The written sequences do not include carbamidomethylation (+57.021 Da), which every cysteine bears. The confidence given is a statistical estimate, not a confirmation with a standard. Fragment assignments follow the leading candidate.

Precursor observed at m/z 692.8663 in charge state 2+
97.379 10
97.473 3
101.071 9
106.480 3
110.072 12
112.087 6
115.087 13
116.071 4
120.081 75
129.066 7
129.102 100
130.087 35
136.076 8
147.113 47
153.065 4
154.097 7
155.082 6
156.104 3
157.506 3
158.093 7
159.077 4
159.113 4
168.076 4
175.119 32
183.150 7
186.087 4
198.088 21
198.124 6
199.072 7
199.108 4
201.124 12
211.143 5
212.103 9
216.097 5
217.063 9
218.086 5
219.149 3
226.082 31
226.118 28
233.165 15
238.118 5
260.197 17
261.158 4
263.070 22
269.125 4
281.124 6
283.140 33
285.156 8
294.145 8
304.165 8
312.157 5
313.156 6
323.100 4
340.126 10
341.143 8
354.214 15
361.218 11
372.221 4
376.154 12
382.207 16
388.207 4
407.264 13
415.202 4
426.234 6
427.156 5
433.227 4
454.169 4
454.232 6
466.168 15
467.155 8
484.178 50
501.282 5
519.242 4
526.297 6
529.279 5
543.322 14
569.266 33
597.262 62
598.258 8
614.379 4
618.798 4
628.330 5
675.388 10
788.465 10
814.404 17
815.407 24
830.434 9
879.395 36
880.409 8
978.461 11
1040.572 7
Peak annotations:
mz,ion
129.10,y1-H2O+
120.08,imm(F)
597.26,b6+
484.18,b5+
147.11,y1+
879.40,b9+
130.09,y1-NH3+
283.14,internal PQG
569.27,a6+
226.08,b2+
198.09,a2+
260.20,y2+
382.21,internal PQGV
466.17,b5-H2O+
407.26,y3+
978.46,b10+
788.47,y7+
340.13,b3+
101.07,a1+
285.16,internal QGV
467.16,b5-NH3+
304.17,internal GVF
427.16,b4+
529.28,internal PQGVF
323.10,b3-NH3+
Likeliest peptide: QD(-18.01)NSGIPQGVFIK (confidence 85%)
Chemical formula: C62H97N17O19
Calculated monoisotopic mass: 1383.7147 Da
Precursor mass error: +2.4 ppm
Explained intensity: 56%
Backbone bonds with an ion: 9 of 12
Species: Chlamydomonas reinhardtii

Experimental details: The origin of the sample is Chlamydomonas reinhardtii. Digestion was done with trypsin. Setup: Q Exactive HF, HCD.